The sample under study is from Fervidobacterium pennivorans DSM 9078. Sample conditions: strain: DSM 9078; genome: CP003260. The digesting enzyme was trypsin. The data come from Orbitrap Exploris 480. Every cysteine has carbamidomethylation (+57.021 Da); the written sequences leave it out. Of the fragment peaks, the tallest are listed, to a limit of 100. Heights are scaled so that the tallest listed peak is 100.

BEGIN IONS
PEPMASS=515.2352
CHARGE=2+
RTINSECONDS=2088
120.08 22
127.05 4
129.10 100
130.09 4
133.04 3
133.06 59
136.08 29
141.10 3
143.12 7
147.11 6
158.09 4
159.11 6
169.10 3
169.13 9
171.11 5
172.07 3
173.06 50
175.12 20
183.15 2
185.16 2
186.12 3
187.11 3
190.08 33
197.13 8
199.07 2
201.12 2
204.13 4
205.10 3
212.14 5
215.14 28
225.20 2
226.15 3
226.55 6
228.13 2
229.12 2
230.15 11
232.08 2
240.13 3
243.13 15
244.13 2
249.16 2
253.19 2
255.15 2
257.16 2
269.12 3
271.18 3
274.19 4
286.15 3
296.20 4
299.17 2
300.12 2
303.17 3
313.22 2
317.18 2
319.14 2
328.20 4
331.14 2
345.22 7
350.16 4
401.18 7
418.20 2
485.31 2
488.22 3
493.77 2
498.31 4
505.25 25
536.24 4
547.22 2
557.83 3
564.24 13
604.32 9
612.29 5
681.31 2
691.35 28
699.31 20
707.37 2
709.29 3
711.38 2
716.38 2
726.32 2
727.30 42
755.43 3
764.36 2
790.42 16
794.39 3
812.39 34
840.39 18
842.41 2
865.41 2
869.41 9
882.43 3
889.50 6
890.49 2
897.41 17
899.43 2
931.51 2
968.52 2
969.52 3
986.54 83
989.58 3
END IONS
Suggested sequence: ERDYYLGN [very high, 98%]
Calculated monoisotopic mass: 1028.4563 Da
Mass error: -0.5 ppm
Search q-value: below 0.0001
Source protein: CRISPR system Cms endoribonuclease Csm3 (Ferpe_1552, H9UDM6)
Location: 214-221
Taxon: Fervidobacterium pennivorans
Neutral mass: 1028.456 Da
Fragment matches:
ion	m/z
y(1)	133.06
y(2)-17	173.06
b(5)	727.30
a(6)	812.39
y(2)	190.08
imm(Y)	136.08
a(5)	699.31
b(6)	840.39
b(7)	897.41
b(4)	564.24
a(7)	869.41
b(3)	401.18
a(4)	536.24
b(2)	286.15
y(2)-18	172.07
y(3)	303.17
b(5)-18	709.29
b(2)-17	269.12
b(4)-17	547.22